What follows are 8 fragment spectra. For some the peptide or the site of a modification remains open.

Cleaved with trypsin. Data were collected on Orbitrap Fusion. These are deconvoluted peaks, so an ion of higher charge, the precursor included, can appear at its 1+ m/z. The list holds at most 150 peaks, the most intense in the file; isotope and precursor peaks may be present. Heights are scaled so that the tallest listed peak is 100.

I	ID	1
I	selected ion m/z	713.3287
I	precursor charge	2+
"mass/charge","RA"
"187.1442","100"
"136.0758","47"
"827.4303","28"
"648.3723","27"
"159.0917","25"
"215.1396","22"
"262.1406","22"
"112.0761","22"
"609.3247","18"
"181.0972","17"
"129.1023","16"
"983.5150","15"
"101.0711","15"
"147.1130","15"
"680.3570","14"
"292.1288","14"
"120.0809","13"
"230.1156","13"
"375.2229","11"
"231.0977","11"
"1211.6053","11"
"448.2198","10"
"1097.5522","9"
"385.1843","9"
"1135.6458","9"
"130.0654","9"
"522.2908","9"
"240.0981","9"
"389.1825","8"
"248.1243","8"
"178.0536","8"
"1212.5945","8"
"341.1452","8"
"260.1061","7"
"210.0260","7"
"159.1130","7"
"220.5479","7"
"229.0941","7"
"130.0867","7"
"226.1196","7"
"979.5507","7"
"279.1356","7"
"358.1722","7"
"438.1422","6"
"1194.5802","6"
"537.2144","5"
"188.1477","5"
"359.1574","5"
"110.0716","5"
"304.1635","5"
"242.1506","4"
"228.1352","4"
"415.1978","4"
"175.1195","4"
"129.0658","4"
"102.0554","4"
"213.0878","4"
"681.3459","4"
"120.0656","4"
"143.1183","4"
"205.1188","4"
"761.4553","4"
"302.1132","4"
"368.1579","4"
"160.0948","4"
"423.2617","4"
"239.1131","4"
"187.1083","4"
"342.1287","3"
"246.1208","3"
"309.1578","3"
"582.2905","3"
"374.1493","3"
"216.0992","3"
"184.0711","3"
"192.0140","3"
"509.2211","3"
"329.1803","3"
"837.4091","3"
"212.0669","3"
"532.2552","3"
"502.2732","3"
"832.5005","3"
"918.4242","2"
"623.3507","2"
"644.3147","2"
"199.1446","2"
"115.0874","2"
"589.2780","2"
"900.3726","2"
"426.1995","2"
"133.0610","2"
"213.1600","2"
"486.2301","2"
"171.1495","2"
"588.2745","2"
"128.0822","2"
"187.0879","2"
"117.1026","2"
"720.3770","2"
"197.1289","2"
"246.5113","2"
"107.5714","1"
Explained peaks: none made
Match: no confident match

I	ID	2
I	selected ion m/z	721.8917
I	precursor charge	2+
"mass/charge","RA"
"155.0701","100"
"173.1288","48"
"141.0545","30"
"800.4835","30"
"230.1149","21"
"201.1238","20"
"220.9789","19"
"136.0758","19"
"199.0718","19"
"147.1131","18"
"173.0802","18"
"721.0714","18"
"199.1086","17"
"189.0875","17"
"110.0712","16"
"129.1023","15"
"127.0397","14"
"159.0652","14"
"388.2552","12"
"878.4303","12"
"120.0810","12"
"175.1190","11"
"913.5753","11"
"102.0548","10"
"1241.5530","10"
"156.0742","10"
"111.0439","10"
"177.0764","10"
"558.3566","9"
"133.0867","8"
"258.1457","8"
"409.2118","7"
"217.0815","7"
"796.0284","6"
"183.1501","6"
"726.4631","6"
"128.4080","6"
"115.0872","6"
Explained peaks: y(1) at 147.11, y(3) at 388.26, y(5) at 558.36, y(7) at 800.48, y(8) at 913.58, b(2) at 217.08, y(1)-H2O at 129.10, y(2)-NH3 at 258.15, b(2)-H2O at 199.07, a(2) at 189.09, immonium E at 102.05
Match: DTDPTILEAVLQK
Reliability: 95%
Theoretical neutral mass: 1441.7664 Da | Error: +1.7 ppm | Backbone bonds with an ion: 6 of 12 | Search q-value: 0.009

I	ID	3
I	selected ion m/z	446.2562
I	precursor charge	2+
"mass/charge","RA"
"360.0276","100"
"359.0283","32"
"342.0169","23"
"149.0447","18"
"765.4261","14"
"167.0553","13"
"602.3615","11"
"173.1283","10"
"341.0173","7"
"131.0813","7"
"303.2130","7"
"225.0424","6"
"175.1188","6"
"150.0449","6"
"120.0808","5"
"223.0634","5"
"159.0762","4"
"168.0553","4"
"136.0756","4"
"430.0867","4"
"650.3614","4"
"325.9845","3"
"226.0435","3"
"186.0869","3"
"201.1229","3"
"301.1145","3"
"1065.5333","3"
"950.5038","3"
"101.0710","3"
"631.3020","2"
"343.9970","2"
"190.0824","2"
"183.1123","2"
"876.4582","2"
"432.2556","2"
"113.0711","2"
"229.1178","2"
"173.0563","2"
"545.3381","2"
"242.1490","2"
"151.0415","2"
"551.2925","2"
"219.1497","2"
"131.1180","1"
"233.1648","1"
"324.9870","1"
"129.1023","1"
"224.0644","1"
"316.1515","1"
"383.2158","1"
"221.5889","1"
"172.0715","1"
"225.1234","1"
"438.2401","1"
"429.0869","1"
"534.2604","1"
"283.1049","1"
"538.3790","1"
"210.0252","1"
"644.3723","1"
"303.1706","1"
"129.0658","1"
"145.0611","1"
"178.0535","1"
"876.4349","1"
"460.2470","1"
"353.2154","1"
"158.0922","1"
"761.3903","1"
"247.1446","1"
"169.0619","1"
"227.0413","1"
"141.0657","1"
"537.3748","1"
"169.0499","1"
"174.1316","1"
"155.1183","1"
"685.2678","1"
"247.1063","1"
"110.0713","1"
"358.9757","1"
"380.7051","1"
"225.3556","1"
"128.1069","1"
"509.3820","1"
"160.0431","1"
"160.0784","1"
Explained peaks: y(1) at 175.12, y(4) at 551.29, y(5) at 650.36, b(2) at 242.15, y(1)-NH3 at 158.09, y(4)-NH3 at 534.26, y(6)-NH3 at 761.39, b(2)-NH3 at 225.12, immonium Q at 101.07, immonium Y at 136.08
Match: LQVYVNR
Reliability: 35%
Close rivals: IQAFEKR (5%); anything else (60%)
Different peptides fit this precursor.

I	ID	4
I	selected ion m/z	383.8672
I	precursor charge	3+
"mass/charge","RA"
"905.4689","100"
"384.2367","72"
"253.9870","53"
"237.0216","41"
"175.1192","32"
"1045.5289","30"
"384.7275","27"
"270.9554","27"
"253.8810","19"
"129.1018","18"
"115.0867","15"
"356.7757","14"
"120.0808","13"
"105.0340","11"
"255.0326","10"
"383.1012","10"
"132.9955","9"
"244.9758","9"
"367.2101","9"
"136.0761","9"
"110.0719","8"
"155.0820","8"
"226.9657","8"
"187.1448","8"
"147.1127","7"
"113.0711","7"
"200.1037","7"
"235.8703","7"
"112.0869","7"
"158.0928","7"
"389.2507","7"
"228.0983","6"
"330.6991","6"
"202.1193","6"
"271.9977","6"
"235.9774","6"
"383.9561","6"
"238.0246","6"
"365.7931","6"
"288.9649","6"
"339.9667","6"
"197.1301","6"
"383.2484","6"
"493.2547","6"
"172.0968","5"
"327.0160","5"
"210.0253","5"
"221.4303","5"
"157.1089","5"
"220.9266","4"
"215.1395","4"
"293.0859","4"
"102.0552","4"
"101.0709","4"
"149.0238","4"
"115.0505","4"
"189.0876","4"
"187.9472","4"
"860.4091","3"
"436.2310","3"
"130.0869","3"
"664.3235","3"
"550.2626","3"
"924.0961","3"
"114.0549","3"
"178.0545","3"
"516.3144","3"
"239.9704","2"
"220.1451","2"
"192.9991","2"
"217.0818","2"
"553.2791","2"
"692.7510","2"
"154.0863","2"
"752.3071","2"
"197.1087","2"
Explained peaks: none made
Match: none found

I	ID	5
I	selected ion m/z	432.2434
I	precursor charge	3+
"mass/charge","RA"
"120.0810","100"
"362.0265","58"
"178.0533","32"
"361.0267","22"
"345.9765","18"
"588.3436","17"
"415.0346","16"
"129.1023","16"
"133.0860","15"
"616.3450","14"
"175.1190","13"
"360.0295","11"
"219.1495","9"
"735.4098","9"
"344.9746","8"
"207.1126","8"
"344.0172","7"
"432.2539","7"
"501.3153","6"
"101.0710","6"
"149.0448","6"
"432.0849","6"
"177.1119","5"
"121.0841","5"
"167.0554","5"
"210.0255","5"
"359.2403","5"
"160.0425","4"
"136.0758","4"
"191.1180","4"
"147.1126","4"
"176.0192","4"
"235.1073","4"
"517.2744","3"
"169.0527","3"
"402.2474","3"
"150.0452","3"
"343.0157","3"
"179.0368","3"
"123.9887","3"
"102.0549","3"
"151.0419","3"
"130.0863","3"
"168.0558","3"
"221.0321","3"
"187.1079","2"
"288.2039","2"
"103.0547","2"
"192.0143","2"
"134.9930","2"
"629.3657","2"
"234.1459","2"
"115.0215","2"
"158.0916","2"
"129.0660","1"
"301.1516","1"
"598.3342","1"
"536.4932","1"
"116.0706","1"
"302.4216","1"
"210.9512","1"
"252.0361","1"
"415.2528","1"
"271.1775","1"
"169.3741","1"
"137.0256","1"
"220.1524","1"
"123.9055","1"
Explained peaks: none made
Match: unassigned

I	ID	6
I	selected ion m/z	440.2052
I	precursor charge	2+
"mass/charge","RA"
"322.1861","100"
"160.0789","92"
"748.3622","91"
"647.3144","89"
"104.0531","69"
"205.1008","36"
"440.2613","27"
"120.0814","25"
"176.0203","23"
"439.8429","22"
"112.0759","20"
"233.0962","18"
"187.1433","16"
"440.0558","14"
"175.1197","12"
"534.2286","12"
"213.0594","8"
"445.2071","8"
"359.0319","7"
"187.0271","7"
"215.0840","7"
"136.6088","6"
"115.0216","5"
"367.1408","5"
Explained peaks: none made
Match: no confident match

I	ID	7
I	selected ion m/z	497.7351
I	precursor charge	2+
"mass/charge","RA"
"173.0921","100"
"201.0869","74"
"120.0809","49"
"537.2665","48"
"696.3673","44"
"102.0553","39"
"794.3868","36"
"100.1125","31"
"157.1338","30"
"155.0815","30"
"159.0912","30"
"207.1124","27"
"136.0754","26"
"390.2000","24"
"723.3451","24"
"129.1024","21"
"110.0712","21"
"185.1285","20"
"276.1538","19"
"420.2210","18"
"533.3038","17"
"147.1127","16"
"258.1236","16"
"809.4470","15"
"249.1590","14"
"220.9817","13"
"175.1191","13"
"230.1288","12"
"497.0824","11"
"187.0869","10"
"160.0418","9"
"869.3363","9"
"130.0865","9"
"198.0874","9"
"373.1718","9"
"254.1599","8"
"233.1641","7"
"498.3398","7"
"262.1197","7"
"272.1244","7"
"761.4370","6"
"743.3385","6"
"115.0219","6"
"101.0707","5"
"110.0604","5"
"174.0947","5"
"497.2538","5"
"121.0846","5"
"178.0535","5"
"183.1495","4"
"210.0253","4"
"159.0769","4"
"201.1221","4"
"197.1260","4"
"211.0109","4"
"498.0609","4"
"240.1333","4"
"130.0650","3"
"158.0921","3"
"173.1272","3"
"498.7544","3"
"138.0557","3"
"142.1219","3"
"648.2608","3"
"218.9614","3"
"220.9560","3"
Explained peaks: y(1) at 175.12, y(4) at 420.22, y(7) at 723.35, y(8) at 794.39, b(2) at 201.09, b(3) at 272.12, y(1)-NH3 at 158.09, a(1) at 102.06, a(2) at 173.09, a(2) isotope at 174.09
Match: EAAMATSGTR
Reliability: 35%
Close rivals: anything else (65%)

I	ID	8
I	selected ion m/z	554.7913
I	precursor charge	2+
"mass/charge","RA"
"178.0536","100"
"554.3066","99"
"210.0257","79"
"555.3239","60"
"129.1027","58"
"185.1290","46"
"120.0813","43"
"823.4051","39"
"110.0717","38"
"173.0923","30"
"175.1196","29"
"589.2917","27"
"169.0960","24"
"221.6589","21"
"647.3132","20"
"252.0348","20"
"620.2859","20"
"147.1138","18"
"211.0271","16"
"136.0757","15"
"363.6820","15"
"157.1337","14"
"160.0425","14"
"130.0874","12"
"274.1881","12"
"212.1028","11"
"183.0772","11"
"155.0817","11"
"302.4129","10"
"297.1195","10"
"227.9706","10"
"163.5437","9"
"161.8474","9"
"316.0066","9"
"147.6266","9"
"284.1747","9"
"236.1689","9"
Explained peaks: y(1) at 175.12, y(2) at 274.19, y(5) at 589.29, y(6)(2+) at 363.68, y(7) at 823.41, b(2) at 185.13, a(2) at 157.13, immonium H at 110.07
Match: IATPHGEEVR
Reliability: 90%
Theoretical neutral mass: 1107.5673 Da | Error: +0.7 ppm | Backbone bonds with an ion: 6 of 9 | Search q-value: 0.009